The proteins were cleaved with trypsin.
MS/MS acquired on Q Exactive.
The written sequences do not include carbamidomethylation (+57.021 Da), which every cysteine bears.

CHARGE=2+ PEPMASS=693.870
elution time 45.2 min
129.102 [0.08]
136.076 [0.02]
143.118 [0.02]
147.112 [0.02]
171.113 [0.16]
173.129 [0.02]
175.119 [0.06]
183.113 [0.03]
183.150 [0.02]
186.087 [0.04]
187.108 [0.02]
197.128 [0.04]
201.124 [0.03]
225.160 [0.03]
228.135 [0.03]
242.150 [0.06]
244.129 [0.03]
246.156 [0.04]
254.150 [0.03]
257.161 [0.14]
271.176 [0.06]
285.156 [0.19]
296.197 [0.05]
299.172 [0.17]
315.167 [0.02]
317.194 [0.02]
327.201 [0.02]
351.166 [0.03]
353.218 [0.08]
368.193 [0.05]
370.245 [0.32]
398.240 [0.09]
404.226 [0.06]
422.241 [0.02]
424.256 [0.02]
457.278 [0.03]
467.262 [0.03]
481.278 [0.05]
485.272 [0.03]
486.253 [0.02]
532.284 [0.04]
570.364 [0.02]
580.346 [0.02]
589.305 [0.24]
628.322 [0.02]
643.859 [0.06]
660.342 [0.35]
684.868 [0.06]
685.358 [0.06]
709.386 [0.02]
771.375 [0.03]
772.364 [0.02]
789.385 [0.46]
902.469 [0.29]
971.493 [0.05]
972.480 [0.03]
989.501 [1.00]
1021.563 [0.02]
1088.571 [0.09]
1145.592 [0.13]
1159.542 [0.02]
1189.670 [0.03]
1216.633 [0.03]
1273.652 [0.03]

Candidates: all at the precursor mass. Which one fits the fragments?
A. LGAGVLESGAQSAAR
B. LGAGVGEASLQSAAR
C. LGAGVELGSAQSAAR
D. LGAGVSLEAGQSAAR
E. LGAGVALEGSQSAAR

D, that is, LGAGVSLEAGQSAAR.

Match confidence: secure, 99%
Ions assigned:
143.118: a2
171.113: b2
173.129: SL-CO internal
175.119: y1
183.113: SL-H2O internal
186.087: GQ internal
187.108: VS internal
201.124: SL internal
228.135: AGV internal
242.150: b3
244.129: GVS internal
246.156: y2
271.176: a4
285.156: GAGV internal
299.172: b4
315.167: AGVS internal
317.194: y3
370.245: a5
398.240: b5
404.226: y4
457.278: a6
467.262: b6-H2O
485.272: b6
486.253: y10-H2O(2+)
532.284: y5
580.346: b7-H2O
589.305: y6
628.322: y14-H2O(2+)
660.342: y7
684.868: parent-H2O(2+)
685.358: parent-NH3(2+)
709.386: b8-H2O
771.375: y8-H2O
772.364: y8-NH3
789.385: y8
902.469: y9
971.493: y10-H2O
972.480: y10-NH3
989.501: y10
1088.571: y11
1145.592: y12
1216.633: y13
1273.652: y14